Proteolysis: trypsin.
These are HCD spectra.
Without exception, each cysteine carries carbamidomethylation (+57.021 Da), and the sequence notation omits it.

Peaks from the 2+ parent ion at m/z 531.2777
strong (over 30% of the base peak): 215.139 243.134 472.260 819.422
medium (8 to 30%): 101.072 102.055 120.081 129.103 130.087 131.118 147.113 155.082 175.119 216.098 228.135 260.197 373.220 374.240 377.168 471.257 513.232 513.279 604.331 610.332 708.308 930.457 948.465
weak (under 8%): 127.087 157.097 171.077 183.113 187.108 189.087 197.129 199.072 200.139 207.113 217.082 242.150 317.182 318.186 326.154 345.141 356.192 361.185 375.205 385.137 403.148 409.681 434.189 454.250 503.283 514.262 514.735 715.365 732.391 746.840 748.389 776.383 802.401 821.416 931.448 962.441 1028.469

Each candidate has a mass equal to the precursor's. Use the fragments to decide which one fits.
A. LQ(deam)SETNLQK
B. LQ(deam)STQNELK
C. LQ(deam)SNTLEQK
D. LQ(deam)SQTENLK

LQ(deam)SQTENLK, listed as D. Matched b and y fragment ions: 5 for A, 7 for B, 5 for C and 9 for D.

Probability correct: 0.99
Peak labels: {"Imm-Q": 101.072, "Imm-E": 102.055, "y1-H2O": 129.103, "y1-NH3": 130.087, "y1": 147.113, "internal Q(deam)S-CO": 189.087, "internal Q(deam)S-H2O": 199.072, "internal NL-CO": 200.139, "a2": 215.139, "internal SQ": 216.098, "internal Q(deam)S": 217.082, "internal NL": 228.135, "b2": 243.134, "y2": 260.197, "internal Q(deam)SQ": 345.141, "y3": 374.240, "y4": 503.283, "y5": 604.331, "y6-NH3": 715.365, "y6": 732.391, "y7-NH3": 802.401, "y7": 819.422, "y8-H2O": 930.457, "y8": 948.465}